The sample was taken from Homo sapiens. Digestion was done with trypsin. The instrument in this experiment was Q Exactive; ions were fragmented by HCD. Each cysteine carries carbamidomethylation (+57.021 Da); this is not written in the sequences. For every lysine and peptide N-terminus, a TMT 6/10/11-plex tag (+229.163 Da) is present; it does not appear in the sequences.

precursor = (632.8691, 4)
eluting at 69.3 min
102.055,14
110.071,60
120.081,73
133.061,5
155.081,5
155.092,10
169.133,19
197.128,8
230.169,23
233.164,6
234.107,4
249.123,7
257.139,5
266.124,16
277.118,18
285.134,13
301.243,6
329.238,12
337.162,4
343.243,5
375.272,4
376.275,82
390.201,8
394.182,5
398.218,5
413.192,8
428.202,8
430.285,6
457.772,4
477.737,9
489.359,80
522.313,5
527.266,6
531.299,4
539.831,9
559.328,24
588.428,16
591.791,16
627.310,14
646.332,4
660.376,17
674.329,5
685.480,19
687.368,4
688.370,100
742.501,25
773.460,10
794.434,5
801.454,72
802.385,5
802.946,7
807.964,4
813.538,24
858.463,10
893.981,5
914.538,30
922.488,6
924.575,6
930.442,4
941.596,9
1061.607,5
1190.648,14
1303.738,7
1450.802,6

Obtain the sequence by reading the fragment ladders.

The precursor m/z of 632.8691 at charge 4+ translates to a neutral mass of 2527.447 Da.

In the y series, reading runs from the C-terminus and begins at water plus a proton (19.018):
y1 376.275: +357.257 = K(+229.16)
y2 489.359: +113.084 = L/I
y3 588.428: +99.069 = V
y4 685.480: +97.052 = P
y5 742.501: +57.021 = G
y6 813.538: +71.037 = A
y7 941.596: +128.058 = Q
Last y -> MH+ (whole peptide): 1586.86 = residues left unassigned

Reading the b ions from the N-terminus, with a proton (1.007) as the start:
b1 329.238: +328.231 = V with the terminal +229.16
b2 430.285: +101.047 = T
b3 559.328: +129.043 = E
b4 688.370: +129.042 = E
b5 801.454: +113.084 = L/I
b6 914.538: +113.084 = L/I
b7 1061.607: +147.069 = F
b8 1190.648: +129.041 = E
b9 1303.738: +113.090 = L/I
b10 1450.802: +147.064 = F

Across the two ladders, b 1450.802 to the complement of y 941.596: 137.06 = H

VTEELLFELFHQAGPVIK is the matched peptide, and its calculated mass is 2527.446 Da. Note that the steps do not separate L from I.

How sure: secure, 99%
Peak identities: imm E 102.06; imm H 110.07; imm F 120.08; int. GP 155.08; int. PV-CO 169.13; int. PV 197.13; cleaved tag 230.17; int. FE-CO 249.12; int. FH-CO 257.14; int. HQ 266.12; int. FE 277.12; int. FH 285.13; a1 301.24; b1 329.24; int. HQA 337.16; y4++ 343.24; y1 376.28; int. LFE 390.20; int. HQAG 394.18; int. LFH 398.22; int. FHQ 413.19; b2 430.29; y2 489.36; y8++ 539.83; b3 559.33; y3 588.43; a4 660.38; y4 685.48; b4 688.37; y5 742.50; a5 773.46; b11++ 794.43; b5 801.45; y12++ 807.96; y6 813.54; b12++ 858.46; b13++ 893.98; b6 914.54; b14++ 922.49; y7-NH3 924.58; y7 941.60; b7 1061.61; b8 1190.65; b9 1303.74; b10 1450.80